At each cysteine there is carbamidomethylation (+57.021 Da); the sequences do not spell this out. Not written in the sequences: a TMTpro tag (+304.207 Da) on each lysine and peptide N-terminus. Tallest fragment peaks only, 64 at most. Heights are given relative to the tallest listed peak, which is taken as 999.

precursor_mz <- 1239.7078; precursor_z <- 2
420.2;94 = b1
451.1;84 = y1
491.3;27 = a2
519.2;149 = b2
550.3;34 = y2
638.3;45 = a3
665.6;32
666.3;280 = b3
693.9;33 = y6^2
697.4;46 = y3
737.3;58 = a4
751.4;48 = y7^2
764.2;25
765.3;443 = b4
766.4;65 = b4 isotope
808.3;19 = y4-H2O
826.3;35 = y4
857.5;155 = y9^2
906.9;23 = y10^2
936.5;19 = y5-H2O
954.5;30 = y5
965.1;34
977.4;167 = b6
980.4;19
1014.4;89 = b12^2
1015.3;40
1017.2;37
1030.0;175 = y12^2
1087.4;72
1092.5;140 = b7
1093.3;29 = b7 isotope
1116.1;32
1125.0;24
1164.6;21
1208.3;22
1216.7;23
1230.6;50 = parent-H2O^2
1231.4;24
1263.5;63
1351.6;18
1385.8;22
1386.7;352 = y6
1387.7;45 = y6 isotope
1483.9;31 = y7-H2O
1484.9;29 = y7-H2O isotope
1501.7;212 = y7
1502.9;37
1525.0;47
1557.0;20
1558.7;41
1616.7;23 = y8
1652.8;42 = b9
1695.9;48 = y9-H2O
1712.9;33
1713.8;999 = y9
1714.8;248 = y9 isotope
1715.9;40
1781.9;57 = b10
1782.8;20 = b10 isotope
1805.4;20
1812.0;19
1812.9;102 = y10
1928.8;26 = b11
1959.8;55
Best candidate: DVFVPDDKQEFVK, confident, 99%
Theoretical neutral mass: 2477.3988 Da
Matched intensity: 85%
Bond coverage: 12 of 12
Protein's organism: Homo sapiens
Observed mass: 2477.401 Da

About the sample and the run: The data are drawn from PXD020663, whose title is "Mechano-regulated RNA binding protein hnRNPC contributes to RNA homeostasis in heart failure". The sample originates from Homo sapiens. Protease used: trypsin. Spectra from Orbitrap Fusion Lumos, fragmentation method CID. The fragment scans are low resolution (about ±0.5 m/z).